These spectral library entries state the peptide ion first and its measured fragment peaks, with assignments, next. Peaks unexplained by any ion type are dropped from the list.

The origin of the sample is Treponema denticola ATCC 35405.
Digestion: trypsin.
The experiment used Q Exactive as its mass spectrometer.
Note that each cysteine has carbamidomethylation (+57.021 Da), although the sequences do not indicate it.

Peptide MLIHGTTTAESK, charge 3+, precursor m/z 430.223
Mz 129.102 Int 100 (y1-H2O)
Mz 130.086 Int 44 (y1-NH3)
Mz 147.113 Int 51 (y1)
Mz 173.092 Int 10 (y3-H2O++)
Mz 195.088 Int 20 (int(HG))
Mz 201.087 Int 7 (int(AE))
Mz 216.134 Int 15 (y2-H2O)
Mz 217.137 Int 41 (a2)
Mz 223.155 Int 7 (int(IH-CO))
Mz 234.145 Int 56 (y2)
Mz 251.150 Int 19 (int(IH))
Mz 345.176 Int 17 (y3-H2O)
Mz 363.185 Int 9 (y3)
Mz 364.234 Int 10 (int(LIH))
Mz 434.225 Int 16 (y4)
Mz 457.227 Int 11 (y9-H2O++)
Mz 466.229 Int 24 (y9++)
Mz 517.258 Int 14 (y5-H2O)
Mz 535.270 Int 11 (y5)
Mz 636.324 Int 8 (y6)
Mz 794.389 Int 22 (y8)
Confidence: 0.99

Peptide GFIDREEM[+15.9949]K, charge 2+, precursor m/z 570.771
Mz 120.081 Int 79 (F immonium)
Mz 129.102 Int 56 (y1-H2O)
Mz 130.086 Int 25 (y1-NH3)
Mz 147.113 Int 21 (y1)
Mz 177.102 Int 100 (a2)
Mz 205.097 Int 20 (b2)
Mz 230.150 Int 22 (y2-CH4SO)
Mz 294.148 Int 8 (y2)
Mz 415.194 Int 6 (b4-H2O)
Mz 538.772 Int 23 (parent-CH4SO++)
Mz 589.312 Int 8 (b5)
Mz 644.333 Int 9 (y5-CH4SO)
Mz 690.360 Int 10 (a6)
Mz 718.346 Int 10 (b6)
Mz 759.362 Int 27 (y6-CH4SO)
Mz 819.400 Int 28 (a7)
Mz 847.394 Int 46 (b7)
Mz 872.447 Int 34 (y7-CH4SO)
Mz 930.437 Int 11 (b8-CH4SO)
Mz 936.446 Int 8 (y7)
Confidence: 0.99

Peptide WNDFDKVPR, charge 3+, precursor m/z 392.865
Mz 120.081 Int 64 (F immonium)
Mz 158.093 Int 8 (y1-NH3)
Mz 159.092 Int 79 (W immonium)
Mz 175.119 Int 50 (y1)
Mz 202.083 Int 11 (int(ND-CO))
Mz 230.077 Int 19 (int(ND))
Mz 235.107 Int 18 (int(DF-CO))
Mz 241.658 Int 5 (y4-NH3++)
Mz 244.130 Int 6 (int(DK))
Mz 255.145 Int 21 (y2-NH3)
Mz 263.102 Int 5 (int(DF))
Mz 272.172 Int 100 (y2)
Mz 284.101 Int 7 (b2-NH3)
Mz 307.684 Int 7 (y5++)
Mz 371.240 Int 46 (y3)
Mz 381.220 Int 13 (y6++)
Mz 399.131 Int 8 (b3-NH3)
Mz 438.734 Int 7 (y7++)
Mz 499.335 Int 44 (y4)
Mz 614.362 Int 31 (y5)
Mz 761.431 Int 13 (y6)
Confidence: 0.99

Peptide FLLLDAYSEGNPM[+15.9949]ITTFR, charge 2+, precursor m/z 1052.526
Mz 120.081 Int 40 (F immonium)
Mz 136.076 Int 13 (Y immonium)
Mz 175.119 Int 18 (y1)
Mz 199.180 Int 15 (int(LL-CO))
Mz 227.175 Int 16 (int(LL))
Mz 229.118 Int 8 (int(LD))
Mz 233.165 Int 64 (a2)
Mz 235.107 Int 5 (int(AY))
Mz 245.096 Int 5 (int(PM[+15.9949]))
Mz 261.159 Int 100 (b2)
Mz 300.155 Int 12 (int(LDA))
Mz 322.187 Int 8 (y2)
Mz 342.202 Int 17 (int(LLD))
Mz 350.134 Int 7 (int(DAY))
Mz 374.243 Int 25 (b3)
Mz 413.239 Int 6 (int(LLDA))
Mz 423.235 Int 11 (y3)
Mz 455.287 Int 5 (int(LLLD))
Mz 524.283 Int 19 (y4)
Mz 637.369 Int 7 (y5)
Mz 817.456 Int 37 (y7-CH4SO)
Mz 881.454 Int 15 (y7)
Mz 931.499 Int 7 (y8-CH4SO)
Mz 988.520 Int 28 (y9-CH4SO)
Mz 1117.563 Int 13 (y10-CH4SO)
Mz 1204.595 Int 38 (y11-CH4SO)
Mz 1268.594 Int 10 (y11)
Mz 1367.658 Int 27 (y12-CH4SO)
Mz 1431.658 Int 5 (y12)
Mz 1438.695 Int 19 (y13-CH4SO)
Mz 1553.723 Int 21 (y14-CH4SO)
Mz 1666.808 Int 8 (y15-CH4SO)
Confidence: 0.99

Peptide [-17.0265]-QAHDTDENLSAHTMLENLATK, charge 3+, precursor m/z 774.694
Mz 129.102 Int 90 (y1-H2O)
Mz 130.086 Int 56 (y1-NH3)
Mz 147.113 Int 76 (y1)
Mz 155.082 Int 27 (a2)
Mz 230.150 Int 26 (y2-H2O)
Mz 239.114 Int 16 (int(HT))
Mz 244.093 Int 16 (int(EN))
Mz 248.161 Int 81 (y2)
Mz 253.093 Int 26 (int(HD))
Mz 292.140 Int 58 (a3)
Mz 319.198 Int 38 (y3)
Mz 320.135 Int 100 (b3)
Mz 357.178 Int 23 (int(ENL))
Mz 435.162 Int 92 (b4)
Mz 536.209 Int 34 (b5)
Mz 570.297 Int 16 (y10-H2O++)
Mz 651.237 Int 59 (b6)
Mz 651.770 Int 17 (b12++)
Mz 693.289 Int 34 (b13-H2O++)
Mz 702.290 Int 30 (b13++)
Mz 780.276 Int 36 (b7)
Mz 788.450 Int 16 (y7)
Mz 824.355 Int 16 (b15++)
Mz 894.321 Int 70 (b8)
Mz 919.495 Int 23 (y8)
Mz 945.900 Int 20 (b17++)
Mz 1007.408 Int 35 (b9)
Mz 1020.540 Int 30 (y9)
Mz 1076.427 Int 23 (b10-H2O)
Mz 1147.466 Int 17 (b11-H2O)
Confidence: 0.99

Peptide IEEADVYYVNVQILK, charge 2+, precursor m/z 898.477
Mz 129.102 Int 30 (y1-H2O)
Mz 136.076 Int 42 (Y immonium)
Mz 147.113 Int 18 (y1)
Mz 186.124 Int 12 (int(VN-CO))
Mz 214.119 Int 24 (int(VN))
Mz 215.139 Int 82 (a2)
Mz 228.134 Int 14 (int(VQ))
Mz 241.082 Int 15 (int(EE-H2O))
Mz 243.134 Int 100 (b2)
Mz 259.092 Int 21 (int(EE))
Mz 260.197 Int 20 (y2)
Mz 263.139 Int 12 (int(VY))
Mz 286.140 Int 15 (int(ADV))
Mz 298.103 Int 24 (int(EAD-H2O))
Mz 299.138 Int 11 (int(YY-CO))
Mz 312.119 Int 16 (int(EEA-H2O))
Mz 316.113 Int 24 (int(EAD))
Mz 327.133 Int 16 (int(YY))
Mz 330.129 Int 16 (int(EEA))
Mz 342.176 Int 29 (int(NVQ))
Mz 372.176 Int 26 (b3)
Mz 373.280 Int 15 (y3)
Mz 377.181 Int 23 (int(YVN))
Mz 378.165 Int 13 (int(DVY))
Mz 426.200 Int 13 (int(VYY))
Mz 445.156 Int 14 (int(EEAD))
Mz 455.261 Int 13 (int(NVQI))
Mz 476.250 Int 12 (int(YVNV))
Mz 484.313 Int 15 (y4-NH3)
Mz 501.340 Int 24 (y4)
Mz 600.407 Int 11 (y5)
Mz 714.452 Int 21 (y6)
Mz 813.521 Int 18 (y7)
Mz 976.584 Int 20 (y8)
Mz 1139.646 Int 20 (y9)
Confidence: 0.99